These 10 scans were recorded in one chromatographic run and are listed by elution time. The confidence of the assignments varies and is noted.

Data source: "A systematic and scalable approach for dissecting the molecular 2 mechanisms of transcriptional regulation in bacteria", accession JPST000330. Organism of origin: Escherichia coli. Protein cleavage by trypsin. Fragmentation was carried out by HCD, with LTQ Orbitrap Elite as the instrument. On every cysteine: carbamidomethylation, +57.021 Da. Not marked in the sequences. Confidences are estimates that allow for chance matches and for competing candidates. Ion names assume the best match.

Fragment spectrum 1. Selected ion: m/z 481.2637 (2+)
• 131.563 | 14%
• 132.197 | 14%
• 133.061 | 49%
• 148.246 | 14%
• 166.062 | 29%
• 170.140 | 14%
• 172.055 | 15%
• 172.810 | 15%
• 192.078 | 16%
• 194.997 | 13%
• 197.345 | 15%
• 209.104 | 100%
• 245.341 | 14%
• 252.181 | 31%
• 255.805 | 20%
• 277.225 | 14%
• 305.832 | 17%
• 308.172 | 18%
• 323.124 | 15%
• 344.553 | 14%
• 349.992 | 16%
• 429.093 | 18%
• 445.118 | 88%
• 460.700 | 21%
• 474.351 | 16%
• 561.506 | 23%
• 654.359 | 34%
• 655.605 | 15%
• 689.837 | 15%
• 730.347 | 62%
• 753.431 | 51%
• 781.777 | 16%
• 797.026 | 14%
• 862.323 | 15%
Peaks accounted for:
252.181,y2
654.359,y6
753.431,y7
209.104,b2
308.172,b3
Suggested sequence: AHVTAETPK[+8.0142]
Certainty: more likely than not

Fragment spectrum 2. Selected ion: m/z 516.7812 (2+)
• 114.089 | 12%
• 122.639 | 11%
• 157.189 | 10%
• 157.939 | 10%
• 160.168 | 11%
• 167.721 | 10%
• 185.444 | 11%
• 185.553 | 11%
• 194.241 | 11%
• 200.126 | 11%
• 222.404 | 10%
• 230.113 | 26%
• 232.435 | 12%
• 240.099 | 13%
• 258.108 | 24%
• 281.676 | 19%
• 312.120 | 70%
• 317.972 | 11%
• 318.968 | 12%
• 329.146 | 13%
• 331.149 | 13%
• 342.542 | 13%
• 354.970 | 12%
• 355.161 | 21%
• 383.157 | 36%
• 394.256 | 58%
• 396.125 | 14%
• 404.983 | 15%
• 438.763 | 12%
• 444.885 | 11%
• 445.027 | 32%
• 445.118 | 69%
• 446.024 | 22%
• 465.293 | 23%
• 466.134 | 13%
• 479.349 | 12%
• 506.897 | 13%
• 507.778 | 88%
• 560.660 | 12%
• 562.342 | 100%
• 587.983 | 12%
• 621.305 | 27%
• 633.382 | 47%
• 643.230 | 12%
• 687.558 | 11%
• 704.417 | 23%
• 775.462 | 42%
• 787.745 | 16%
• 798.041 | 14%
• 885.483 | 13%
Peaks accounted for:
394.256,y4
465.293,y5
562.342,y6
281.676,y6^2
633.382,y7
704.417,y8
775.462,y9
258.108,b2
329.146,b3
240.099,b2-H2O
312.120,b3-NH3
383.157,b4-NH3
621.305,b7-H2O
230.113,a2
507.778,precursor-H2O^2
Suggested sequence: QEAAAPAPAAK[+8.0142]
Certainty: almost certain

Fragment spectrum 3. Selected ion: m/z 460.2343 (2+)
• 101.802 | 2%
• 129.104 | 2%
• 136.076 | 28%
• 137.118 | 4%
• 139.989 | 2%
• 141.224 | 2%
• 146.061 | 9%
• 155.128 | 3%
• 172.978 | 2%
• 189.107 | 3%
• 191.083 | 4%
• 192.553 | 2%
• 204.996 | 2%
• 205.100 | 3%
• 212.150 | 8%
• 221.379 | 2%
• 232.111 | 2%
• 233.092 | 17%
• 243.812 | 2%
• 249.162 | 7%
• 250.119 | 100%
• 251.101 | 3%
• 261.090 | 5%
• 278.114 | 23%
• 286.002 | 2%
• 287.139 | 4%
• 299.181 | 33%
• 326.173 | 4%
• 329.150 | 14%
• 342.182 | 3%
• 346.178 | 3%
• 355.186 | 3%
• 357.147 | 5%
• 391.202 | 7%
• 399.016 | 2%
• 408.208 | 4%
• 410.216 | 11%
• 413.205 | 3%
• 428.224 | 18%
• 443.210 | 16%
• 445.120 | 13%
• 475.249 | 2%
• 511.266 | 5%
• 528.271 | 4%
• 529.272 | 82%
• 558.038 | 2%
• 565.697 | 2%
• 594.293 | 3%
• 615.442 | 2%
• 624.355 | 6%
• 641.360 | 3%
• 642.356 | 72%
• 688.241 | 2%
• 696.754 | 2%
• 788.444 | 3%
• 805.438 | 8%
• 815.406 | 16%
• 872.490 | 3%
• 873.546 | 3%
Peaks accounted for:
155.128,y1
212.150,y2
299.181,y3
428.224,y4
529.272,y5
642.356,y6
278.114,b2
391.202,b3
137.118,y1-H2O
410.216,y4-H2O
511.266,y5-H2O
261.090,b2-NH3
250.119,a2
136.076,imm(Y)
Suggested sequence: NYITESGK[+8.0142]
Certainty: almost certain

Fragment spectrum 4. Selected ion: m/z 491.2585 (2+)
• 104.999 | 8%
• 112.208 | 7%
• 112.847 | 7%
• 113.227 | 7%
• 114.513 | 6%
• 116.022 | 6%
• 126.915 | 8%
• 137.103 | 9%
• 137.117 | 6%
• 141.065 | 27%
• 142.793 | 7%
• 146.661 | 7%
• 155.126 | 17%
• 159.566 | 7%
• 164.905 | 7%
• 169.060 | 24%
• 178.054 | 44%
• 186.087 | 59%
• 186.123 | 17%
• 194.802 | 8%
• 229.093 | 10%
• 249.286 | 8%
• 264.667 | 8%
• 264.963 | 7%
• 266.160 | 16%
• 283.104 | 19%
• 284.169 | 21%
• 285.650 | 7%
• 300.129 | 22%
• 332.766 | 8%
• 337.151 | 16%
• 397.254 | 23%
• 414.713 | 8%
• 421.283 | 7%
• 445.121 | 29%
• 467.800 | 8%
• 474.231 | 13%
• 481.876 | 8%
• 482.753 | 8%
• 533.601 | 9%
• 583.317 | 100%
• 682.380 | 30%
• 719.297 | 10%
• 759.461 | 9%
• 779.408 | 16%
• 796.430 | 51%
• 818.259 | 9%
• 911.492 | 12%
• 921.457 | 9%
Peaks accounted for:
155.126,y1
284.169,y2
397.254,y3
583.317,y5
682.380,y6
796.430,y7
186.087,b2
300.129,b3
137.117,y1-H2O
266.160,y2-H2O
779.408,y7-NH3
169.060,b2-NH3
283.104,b3-NH3
229.093,internal-NN
Suggested sequence: ANNVGELEK[+8.0142]
Certainty: almost certain

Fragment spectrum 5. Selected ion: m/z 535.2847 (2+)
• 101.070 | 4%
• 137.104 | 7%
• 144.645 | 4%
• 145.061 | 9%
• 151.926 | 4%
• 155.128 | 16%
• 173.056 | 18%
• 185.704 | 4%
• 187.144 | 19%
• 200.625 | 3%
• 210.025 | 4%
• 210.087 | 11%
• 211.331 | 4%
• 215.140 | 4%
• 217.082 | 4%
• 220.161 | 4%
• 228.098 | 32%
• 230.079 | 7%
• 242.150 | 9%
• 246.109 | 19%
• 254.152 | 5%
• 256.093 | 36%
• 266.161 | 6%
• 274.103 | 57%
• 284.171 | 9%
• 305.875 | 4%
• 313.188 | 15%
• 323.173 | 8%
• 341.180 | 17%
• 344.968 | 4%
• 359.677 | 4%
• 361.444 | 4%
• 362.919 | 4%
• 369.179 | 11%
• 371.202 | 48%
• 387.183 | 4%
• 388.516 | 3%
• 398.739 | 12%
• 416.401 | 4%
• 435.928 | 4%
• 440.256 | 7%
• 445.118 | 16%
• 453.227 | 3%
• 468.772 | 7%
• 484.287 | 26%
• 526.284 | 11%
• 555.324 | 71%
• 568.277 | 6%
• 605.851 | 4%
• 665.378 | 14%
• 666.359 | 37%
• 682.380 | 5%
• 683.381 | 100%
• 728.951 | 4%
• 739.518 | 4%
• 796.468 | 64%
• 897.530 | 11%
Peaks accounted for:
155.128,y1
284.171,y2
371.202,y3
484.287,y4
555.324,y5
683.381,y6
796.468,y7
398.739,y7^2
173.056,b2
274.103,b3
387.183,b4
266.161,y2-H2O
665.378,y6-H2O
666.359,y6-NH3
440.256,y8-H2O^2
468.772,y9-H2O^2
256.093,b3-H2O
369.179,b4-H2O
568.277,b6-H2O
145.061,a2
246.109,a3
526.284,precursor-H2O^2
187.144,internal-TL-CO
215.140,internal-TL
217.082,internal-SE
242.150,internal-LQ
313.188,internal-LQA
101.070,imm(Q)
Suggested sequence: DGTLQALSEK[+8.0142]
Certainty: almost certain

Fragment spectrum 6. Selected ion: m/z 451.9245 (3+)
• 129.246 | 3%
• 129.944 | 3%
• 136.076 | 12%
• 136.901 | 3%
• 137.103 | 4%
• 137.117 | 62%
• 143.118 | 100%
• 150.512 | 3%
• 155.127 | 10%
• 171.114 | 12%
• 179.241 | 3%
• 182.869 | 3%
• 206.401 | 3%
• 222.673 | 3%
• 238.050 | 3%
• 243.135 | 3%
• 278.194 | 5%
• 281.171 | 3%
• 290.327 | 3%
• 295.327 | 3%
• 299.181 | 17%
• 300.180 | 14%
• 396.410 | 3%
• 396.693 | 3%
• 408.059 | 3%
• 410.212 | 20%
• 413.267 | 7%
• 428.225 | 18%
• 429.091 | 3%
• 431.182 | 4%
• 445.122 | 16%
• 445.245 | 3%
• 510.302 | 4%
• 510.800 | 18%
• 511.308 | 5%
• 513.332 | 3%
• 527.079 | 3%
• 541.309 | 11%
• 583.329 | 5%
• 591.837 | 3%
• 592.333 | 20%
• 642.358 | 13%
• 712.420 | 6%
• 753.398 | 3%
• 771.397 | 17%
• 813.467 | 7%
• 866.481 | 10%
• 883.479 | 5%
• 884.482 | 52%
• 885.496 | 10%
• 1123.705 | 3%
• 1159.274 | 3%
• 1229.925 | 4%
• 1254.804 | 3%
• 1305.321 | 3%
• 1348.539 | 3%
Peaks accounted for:
155.127,y1
299.181,y3
428.225,y4
541.309,y5
642.358,y6
771.397,y7
884.482,y8
510.800,y9^2
592.333,y10^2
171.114,b2
712.420,b6
813.467,b7
137.117,y1-H2O
281.171,y3-H2O
410.212,y4-H2O
753.398,y7-H2O
866.481,y8-H2O
583.329,y10-H2O^2
143.118,a2
243.135,internal-LE
300.180,internal-YK[+8.0142]
413.267,internal-IYK[+8.0142]
136.076,imm(Y)
511.308,y9^2 M+1
885.496,y8 M+1
Suggested sequence: GIYK[+8.0142]LETIEGSK[+8.0142]
Certainty: almost certain

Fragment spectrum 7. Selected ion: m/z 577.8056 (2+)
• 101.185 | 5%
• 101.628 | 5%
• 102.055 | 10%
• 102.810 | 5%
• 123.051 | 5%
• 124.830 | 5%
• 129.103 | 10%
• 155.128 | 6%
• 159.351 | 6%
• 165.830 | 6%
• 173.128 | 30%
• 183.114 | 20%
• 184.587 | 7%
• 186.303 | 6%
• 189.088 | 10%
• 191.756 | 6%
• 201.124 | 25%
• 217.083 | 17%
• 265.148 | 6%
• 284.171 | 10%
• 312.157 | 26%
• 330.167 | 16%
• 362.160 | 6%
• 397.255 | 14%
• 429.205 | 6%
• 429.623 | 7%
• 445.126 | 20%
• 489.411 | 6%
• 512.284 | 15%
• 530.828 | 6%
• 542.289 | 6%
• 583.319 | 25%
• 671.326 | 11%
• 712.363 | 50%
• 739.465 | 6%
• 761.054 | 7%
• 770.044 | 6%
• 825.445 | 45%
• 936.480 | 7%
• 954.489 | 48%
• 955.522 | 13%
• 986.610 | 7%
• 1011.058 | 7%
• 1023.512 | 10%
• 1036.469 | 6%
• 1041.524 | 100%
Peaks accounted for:
155.128,y1
284.171,y2
397.255,y3
512.284,y4
583.319,y5
712.363,y6
825.445,y7
954.489,y8
1041.524,y9
201.124,b2
330.167,b3
936.480,y8-H2O
1023.512,y9-H2O
183.114,b2-H2O
312.157,b3-H2O
173.128,a2
189.088,internal-SE-CO
217.083,internal-SE
429.205,internal-IEAD
102.055,imm(E)
Suggested sequence: ISEIEADLEK[+8.0142]
Certainty: almost certain

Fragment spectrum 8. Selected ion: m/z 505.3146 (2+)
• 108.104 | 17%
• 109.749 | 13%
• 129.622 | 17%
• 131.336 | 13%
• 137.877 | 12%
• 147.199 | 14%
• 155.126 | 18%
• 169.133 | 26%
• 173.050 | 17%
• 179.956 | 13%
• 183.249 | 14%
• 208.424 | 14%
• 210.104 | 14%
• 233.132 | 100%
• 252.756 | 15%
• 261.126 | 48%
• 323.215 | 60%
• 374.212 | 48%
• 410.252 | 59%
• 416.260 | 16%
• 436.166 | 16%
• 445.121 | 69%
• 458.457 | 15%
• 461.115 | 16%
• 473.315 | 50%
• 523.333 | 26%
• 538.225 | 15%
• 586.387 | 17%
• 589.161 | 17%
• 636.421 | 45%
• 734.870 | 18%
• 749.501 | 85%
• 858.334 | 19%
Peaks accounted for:
155.126,y1
323.215,y3
410.252,y4
523.333,y5
636.421,y6
749.501,y7
261.126,b2
374.212,b3
233.132,a2
473.315,precursor-CH4SO^2
Suggested sequence: M[+15.9949]LILISPAK[+8.0142]
Certainty: almost certain

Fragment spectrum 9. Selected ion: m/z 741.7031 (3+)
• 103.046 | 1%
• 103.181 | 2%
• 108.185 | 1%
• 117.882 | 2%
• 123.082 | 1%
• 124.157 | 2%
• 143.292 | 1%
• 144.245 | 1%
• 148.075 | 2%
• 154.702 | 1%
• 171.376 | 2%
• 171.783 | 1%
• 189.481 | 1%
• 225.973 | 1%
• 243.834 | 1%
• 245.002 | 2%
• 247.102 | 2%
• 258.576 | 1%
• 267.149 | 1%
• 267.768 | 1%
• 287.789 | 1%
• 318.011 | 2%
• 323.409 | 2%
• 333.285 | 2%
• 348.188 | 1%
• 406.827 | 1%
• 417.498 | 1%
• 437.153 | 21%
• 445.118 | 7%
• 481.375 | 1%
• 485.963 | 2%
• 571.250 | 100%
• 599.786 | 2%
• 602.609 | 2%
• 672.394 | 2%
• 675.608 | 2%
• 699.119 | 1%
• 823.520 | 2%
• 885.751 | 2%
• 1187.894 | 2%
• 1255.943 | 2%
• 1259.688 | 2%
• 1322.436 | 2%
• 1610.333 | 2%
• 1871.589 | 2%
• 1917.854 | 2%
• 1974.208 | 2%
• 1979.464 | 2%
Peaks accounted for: -
Suggested sequence: GYQHIM[+15.9949]R[+10.0083]TAGLDSSQGPTAAK[+8.0142]
Certainty: about even
Competing matches: RSYRMLTLSDGHLHGGVGHE picked at isotope +1 (less likely)
Another sequence also explains some of the peaks.

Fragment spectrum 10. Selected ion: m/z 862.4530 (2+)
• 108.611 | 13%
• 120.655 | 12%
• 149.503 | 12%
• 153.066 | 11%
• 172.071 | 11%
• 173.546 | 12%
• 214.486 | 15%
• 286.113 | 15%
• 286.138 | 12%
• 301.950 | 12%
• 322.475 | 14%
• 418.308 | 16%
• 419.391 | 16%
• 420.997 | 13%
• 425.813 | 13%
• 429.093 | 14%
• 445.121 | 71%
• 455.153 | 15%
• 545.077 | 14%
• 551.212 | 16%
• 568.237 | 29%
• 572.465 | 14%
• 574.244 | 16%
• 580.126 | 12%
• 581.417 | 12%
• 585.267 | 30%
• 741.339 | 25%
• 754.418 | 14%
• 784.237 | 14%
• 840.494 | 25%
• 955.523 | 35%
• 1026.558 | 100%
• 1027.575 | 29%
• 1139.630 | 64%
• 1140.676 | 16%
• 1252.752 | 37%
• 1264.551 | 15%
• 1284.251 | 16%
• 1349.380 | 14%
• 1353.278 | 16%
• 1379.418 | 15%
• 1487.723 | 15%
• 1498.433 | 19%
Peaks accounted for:
581.417,y5
840.494,y8
955.523,y9
1026.558,y10
1139.630,y11
1252.752,y12
585.267,b6
455.153,b5-NH3
568.237,b6-NH3
286.113,internal-NGN
1027.575,y10 M+1
Suggested sequence: DANGNLLADGDSVTIIK[+8.0142]
Certainty: highly likely